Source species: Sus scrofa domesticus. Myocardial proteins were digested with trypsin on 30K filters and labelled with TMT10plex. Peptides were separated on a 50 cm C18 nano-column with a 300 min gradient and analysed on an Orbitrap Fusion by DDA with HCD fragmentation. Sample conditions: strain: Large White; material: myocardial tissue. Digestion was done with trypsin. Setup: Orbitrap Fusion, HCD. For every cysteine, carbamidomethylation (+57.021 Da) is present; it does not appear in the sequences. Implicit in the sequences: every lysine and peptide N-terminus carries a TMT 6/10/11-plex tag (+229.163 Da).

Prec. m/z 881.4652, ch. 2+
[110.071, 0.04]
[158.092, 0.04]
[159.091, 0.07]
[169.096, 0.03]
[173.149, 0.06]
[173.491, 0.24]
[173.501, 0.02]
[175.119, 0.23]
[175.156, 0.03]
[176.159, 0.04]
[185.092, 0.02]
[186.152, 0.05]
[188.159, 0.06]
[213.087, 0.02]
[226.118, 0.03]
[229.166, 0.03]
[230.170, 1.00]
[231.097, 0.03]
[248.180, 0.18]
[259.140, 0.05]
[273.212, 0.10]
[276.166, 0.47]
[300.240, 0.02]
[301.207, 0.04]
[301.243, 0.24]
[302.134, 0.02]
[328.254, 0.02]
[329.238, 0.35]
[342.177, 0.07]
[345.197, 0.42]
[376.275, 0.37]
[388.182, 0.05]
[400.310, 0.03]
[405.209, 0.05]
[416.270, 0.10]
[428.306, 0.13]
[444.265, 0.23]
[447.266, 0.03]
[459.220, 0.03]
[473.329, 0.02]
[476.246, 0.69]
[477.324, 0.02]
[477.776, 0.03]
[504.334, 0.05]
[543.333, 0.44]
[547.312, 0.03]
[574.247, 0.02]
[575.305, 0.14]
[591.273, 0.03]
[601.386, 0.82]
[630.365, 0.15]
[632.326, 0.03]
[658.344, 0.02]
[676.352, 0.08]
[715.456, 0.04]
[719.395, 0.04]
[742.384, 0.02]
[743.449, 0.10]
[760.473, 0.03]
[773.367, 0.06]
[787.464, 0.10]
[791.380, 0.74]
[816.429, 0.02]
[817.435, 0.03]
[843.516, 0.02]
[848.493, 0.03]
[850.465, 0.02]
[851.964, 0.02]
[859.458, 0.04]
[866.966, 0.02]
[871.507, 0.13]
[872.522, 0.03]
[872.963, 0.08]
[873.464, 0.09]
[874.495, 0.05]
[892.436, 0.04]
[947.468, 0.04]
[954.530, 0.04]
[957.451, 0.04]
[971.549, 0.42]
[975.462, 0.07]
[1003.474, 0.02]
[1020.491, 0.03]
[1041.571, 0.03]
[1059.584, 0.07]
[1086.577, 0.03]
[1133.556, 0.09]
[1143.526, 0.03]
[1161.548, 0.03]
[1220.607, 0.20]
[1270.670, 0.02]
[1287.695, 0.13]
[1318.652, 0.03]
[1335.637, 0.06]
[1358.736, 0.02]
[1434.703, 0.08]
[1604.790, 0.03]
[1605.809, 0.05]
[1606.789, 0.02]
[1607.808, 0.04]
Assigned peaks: {"376.275": "y1", "504.334": "y2", "601.386": "y3", "787.464": "y4", "874.495": "y5", "971.549": "y6", "1086.577": "y7", "345.197": "b1", "444.265": "b2", "575.305": "b3", "676.352": "b4", "791.380": "b5", "975.462": "b7", "1161.548": "b8", "954.530": "y6-17", "658.344": "b4-18", "773.367": "b5-18", "957.451": "b7-18", "1143.526": "b8-18", "416.270": "a2", "547.312": "a3", "947.468": "a7", "1133.556": "a8", "159.091": "immonium W", "230.170": "intact tag"}
Possible peptides:
1. DVMTDPSWPQK, 99%
Modifications: only the fixed ones
Molecular formula: C73[13C]8H126N16[15N]2O23S
Precursor error: -0.8 ppm
Measured neutral mass: 1760.916 Da
Apparently also in the isolation window: VVDSLQTSLDAETR, 2+, precursor 881.97. Ions: y1 175.119, y2 276.166, y3 405.209, b2 428.306, y4 476.246, b3 543.333, y5 591.273, b4 630.365, b5 743.449, b6 871.507, y8 892.436, y9 1020.491, b8 1059.584, y11 1220.607, b10 1287.695, y12 1335.637, b11 1358.736, y13 1434.703